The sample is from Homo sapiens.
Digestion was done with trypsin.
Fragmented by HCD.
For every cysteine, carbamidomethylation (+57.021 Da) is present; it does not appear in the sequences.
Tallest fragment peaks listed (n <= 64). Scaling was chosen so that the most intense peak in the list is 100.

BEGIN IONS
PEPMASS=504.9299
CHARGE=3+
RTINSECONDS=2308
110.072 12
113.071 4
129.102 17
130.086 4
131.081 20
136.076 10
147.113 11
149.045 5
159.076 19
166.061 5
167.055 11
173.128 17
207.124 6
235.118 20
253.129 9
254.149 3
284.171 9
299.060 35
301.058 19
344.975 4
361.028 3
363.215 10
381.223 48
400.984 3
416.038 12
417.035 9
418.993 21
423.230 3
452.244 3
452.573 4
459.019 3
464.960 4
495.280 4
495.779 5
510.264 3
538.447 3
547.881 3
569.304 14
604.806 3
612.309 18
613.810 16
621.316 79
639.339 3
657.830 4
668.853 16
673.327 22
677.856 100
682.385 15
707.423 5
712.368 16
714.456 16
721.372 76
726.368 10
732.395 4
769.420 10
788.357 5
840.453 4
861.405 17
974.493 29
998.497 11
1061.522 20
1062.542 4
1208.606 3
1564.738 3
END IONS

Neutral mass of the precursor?
Neutral mass = 3 × (m/z − 1.00728) = 1511.768 Da.

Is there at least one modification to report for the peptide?
Yes, report deamidation on N8.

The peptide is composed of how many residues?
Residue count: 13.

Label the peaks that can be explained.
immonium H at 110.072, y1-H2O at 129.102, y1-NH3 at 130.086, a2 at 131.081, immonium Y at 136.076, y1 at 147.113, b2 at 159.076, int. PH-CO at 207.124, int. PH at 235.118, b3-H2O at 254.149, y2 at 284.171, b7++ at 363.215, y3 at 381.223, y11+++ at 452.244, y4 at 510.264, y10-H2O++ at 612.309, y10++ at 621.316, y11-H2O++ at 668.853, y5 at 673.327, y11++ at 677.856, b7-H2O at 707.423, y12-H2O++ at 712.368, y12++ at 721.372, y6 at 788.357, b8 at 840.453, y8 at 998.497

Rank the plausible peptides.
ASLSRPLN[Deamidated]YEPHK [0.99]